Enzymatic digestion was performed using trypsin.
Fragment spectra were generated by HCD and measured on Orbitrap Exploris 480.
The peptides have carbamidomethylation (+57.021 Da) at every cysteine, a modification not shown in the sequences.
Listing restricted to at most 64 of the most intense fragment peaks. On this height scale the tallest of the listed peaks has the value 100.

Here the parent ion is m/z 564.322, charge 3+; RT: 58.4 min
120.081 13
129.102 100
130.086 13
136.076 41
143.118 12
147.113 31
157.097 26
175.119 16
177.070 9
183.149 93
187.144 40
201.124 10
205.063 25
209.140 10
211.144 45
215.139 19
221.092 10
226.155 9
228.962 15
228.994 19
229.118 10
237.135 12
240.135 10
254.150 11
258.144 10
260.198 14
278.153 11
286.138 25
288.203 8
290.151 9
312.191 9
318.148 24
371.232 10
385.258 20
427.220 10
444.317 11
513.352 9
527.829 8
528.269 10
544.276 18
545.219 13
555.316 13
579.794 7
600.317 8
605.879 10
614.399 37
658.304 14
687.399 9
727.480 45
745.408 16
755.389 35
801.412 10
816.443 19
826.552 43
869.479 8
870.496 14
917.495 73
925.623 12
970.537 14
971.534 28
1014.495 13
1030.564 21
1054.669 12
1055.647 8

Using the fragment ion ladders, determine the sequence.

Neutral precursor mass: 1689.944 Da, from m/z 564.322 at charge 3+.

The y ions, taken from the C-terminus, build up from water plus a proton (19.018):
y1 175.119: +156.101 = R
y2 288.203: +113.084 = L/I
y3 385.258: +97.055 = P
y4 513.352: +128.094 = K
y5 614.399: +101.047 = T
y6 727.480: +113.081 = L/I
y7 826.552: +99.072 = V
y8 925.623: +99.071 = V
y9 1054.669: +129.046 = E
From the last y ion to the whole peptide (MH+): 636.28 = an unresolved gap

b series, read from the N-terminus, starting from a proton (1.007):
b2 205.063: +204.056 = a gap (could be G + M(+15.99), in either order)
b3 318.148: +113.085 = L/I

b 318.148 plus y 1054.669 differs from the neutral mass plus two protons by 319.14 = an unresolved gap

So far the sequence reads [204.056 Da]L[319.14 Da]EVVLTKPLR, with masses in place of the unread parts. L = Leu or Ile.

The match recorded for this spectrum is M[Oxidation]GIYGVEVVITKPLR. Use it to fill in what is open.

M[Oxidation]G accounts for the 204.056 gap (calc. 204.057).
YGV accounts for the 319.14 gap (calc. 319.153).
Whole peptide: calculated 1689.949 Da, measured 1689.944.

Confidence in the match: 99%
Explained peaks: immonium Y = 136.076; y1 = 175.119; a2 = 177.070; b2 = 205.063; b3-64 = 254.150; internal GVE = 286.138; y2 = 288.203; a3 = 290.151; b3 = 318.148; y3 = 385.258; y4 = 513.352; y9^2+ = 527.829; y11^2+ = 605.879; y5 = 614.399; y12^2+ = 687.399; y6 = 727.480; b8-64 = 801.412; y7 = 826.552; y8 = 925.623; y9 = 1054.669